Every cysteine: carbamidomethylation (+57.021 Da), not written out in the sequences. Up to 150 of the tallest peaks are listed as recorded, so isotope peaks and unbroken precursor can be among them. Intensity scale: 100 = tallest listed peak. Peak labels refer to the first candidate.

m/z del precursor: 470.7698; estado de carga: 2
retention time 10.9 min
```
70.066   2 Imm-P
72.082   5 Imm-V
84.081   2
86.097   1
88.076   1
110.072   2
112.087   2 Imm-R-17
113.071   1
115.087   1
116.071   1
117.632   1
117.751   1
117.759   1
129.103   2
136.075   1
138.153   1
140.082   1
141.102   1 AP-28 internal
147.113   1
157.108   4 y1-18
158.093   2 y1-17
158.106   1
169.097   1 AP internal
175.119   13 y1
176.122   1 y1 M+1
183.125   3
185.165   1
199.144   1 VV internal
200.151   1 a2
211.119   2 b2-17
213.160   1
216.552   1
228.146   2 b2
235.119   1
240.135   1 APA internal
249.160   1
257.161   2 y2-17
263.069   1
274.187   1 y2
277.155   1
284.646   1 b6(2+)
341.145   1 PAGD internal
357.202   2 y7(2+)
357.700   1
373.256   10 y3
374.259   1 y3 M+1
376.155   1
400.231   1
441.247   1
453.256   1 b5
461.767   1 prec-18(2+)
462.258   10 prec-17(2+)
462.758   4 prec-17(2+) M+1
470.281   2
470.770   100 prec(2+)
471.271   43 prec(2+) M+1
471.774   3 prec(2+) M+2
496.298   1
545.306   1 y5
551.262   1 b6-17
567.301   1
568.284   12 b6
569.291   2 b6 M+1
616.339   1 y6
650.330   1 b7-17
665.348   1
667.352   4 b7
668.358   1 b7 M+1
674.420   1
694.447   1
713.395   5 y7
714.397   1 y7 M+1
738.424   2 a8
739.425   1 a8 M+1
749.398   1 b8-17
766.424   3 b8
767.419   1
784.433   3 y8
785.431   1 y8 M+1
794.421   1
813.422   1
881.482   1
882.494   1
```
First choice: RAPAGDVVR
Posterior probability: 99%
Not ruled out: -
Mods: none
Elemental formula: C39H69N15O12
Mass error: +0.0 ppm
Intensity explained: 90%
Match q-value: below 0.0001
Protein: CHAD domain-containing protein (FRAAL0601, Q0RT28)
Residues whose order the peaks leave open: none

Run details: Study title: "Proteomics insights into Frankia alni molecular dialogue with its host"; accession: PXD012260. Organism: Frankia alni ACN14a. The sample: strain: ACN14a. Proteins were proteolysed with trypsin. What were the spectra measured on? Q Exactive.